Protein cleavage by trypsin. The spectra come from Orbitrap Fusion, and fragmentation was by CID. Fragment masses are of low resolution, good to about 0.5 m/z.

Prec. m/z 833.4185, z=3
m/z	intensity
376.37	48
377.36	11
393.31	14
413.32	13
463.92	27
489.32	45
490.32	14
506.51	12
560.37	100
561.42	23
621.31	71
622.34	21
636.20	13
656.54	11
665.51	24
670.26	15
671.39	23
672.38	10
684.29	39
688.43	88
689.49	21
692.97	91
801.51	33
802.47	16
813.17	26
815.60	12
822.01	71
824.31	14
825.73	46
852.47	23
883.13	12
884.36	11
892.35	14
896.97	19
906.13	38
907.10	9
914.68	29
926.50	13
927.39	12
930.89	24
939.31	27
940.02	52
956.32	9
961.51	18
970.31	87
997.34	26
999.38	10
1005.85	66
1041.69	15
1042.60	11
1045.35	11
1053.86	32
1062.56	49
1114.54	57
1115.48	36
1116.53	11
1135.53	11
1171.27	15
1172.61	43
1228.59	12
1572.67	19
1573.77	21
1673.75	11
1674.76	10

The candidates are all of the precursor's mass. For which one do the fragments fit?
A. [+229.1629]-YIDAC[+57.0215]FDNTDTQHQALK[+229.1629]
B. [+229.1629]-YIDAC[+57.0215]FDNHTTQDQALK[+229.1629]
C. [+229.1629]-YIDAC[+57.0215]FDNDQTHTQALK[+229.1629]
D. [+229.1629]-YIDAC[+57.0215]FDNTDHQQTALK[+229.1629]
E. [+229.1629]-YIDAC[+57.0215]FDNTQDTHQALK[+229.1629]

The answer is E. Matched b and y ion counts: 23 for A, 20 for B, 23 for C, 18 for D and 27 for E.

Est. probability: 0.99
Annotation: 376.37 (y1) | 377.36 (y1 13C) | 393.31 (b1) | 413.32 (y5 2+) | 463.92 (y6 2+) | 489.32 (y2) | 490.32 (y2 13C) | 560.37 (y3) | 561.42 (y3 13C) | 621.31 (b3) | 622.34 (b3 13C) | 636.20 (y9 2+) | 665.51 (b9 2+) | 671.39 (y4-NH3) | 672.38 (y4-NH3 13C) | 688.43 (y4) | 689.49 (y4 13C) | 692.97 (y10 2+) | 824.31 (y12 2+ or a5) | 852.47 (b5) | 896.97 (b13-H2O 2+) | 906.13 (b13 2+) | 926.50 (y6) | 939.31 (y14 2+) | 970.31 (b14 2+) | 999.38 (b6) | 1005.85 (b15 2+) | 1041.69 (y7) | 1042.60 (y7 13C) | 1053.86 (y16 2+) | 1114.54 (b7) | 1115.48 (b7 13C) | 1228.59 (b8) | 1572.67 (b11) | 1573.77 (b11 13C) | 1673.75 (b12) | 1674.76 (b12 13C)